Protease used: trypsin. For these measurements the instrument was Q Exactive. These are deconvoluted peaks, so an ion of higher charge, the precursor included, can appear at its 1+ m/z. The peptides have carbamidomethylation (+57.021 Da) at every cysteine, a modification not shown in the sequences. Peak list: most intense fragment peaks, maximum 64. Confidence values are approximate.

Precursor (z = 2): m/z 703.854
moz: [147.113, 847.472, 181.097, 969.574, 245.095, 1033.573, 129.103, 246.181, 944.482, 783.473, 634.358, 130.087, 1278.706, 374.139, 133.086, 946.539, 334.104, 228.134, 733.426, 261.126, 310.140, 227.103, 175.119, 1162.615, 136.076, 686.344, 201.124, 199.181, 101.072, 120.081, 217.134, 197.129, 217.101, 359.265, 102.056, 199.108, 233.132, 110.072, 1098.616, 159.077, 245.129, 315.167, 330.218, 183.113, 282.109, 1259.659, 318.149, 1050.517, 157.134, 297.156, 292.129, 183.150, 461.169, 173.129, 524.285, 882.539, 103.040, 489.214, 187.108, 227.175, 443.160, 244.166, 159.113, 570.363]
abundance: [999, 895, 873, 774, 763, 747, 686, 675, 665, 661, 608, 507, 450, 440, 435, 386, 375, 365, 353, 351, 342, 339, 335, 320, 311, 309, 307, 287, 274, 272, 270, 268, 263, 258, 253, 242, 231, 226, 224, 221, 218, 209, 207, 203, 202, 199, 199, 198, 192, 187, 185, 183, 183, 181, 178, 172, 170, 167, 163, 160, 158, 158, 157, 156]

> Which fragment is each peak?
147.113 [y1 +K], 246.181 [y2 +V], 359.265 [y3 +I], 634.358 [y5 +M(+15.99)Q], 733.426 [y6 +V], 847.472 [y7 +N], 946.539 [y8 +V], 1033.573 [y9 +S], 1162.615 [y10 +E], 1259.659 [y11 +P], 245.095 [b2 +M(+15.99)P], 374.139 [b3 +E], 461.169 [b4 +S], 129.103 [y1-H2O], 130.087 [y1-NH3], 570.363 [y5-CH4SO], 783.473 [y7-CH4SO], 882.539 [y8-CH4SO], 969.574 [y9-CH4SO], 1098.616 [y10-CH4SO], 181.097 [b2-CH4SO], 310.140 [b3-CH4SO], 443.160 [b4-H2O], 217.101 [a2], 489.214 [int. NVM(+15.99)Q], 101.072 [immonium Q], 102.056 [immonium E]

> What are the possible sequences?
M(+15.99)PESVNVM(+15.99)QIVK
How sure: high, 99%